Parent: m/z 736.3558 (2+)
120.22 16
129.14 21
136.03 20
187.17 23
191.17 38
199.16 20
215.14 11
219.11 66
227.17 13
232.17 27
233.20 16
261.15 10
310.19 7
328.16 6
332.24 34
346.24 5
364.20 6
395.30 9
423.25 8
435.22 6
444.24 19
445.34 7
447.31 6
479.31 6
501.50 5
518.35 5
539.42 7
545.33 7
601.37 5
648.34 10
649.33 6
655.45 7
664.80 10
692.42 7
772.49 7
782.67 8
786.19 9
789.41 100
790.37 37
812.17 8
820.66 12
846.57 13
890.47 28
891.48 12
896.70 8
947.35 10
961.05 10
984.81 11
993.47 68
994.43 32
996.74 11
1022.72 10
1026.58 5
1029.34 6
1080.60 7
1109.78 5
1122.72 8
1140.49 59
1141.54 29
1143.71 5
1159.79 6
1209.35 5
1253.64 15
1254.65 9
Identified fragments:
m/z 232.17: y2
m/z 444.24: y4
m/z 545.33: y5
m/z 692.42: y6
m/z 789.41: y7
m/z 395.30: y7++
m/z 890.47: y8
m/z 993.47: y9
m/z 1140.49: y10
m/z 1253.64: y11
m/z 219.11: b2
m/z 332.24: b3
m/z 479.31: b4
m/z 215.14: y2-NH3
m/z 772.49: y7-NH3
m/z 191.17: a2
m/z 655.45: a6
m/z 120.22: F immonium
m/z 445.34: y4 M+1
m/z 790.37: y7 M+1
m/z 891.48: y8 M+1
m/z 994.43: y9 M+1
m/z 1141.54: y10 M+1
m/z 1254.65: y11 M+1
Best match: AFLFCTPFTPDGR - 99%
Mods: none
Elemental formula: C69H98N16O18S
Precursor mass error: +0.3 ppm
Order taken from the database: A1-F2, P10-D11, G12-R13

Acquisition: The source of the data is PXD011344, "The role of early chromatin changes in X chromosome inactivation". The sample derives from Mus musculus. The enzyme used for digestion was trypsin. The mass spectrometer used was Orbitrap Fusion, with HCD as the fragmentation method. The fragment scans are low resolution (about ±0.5 m/z).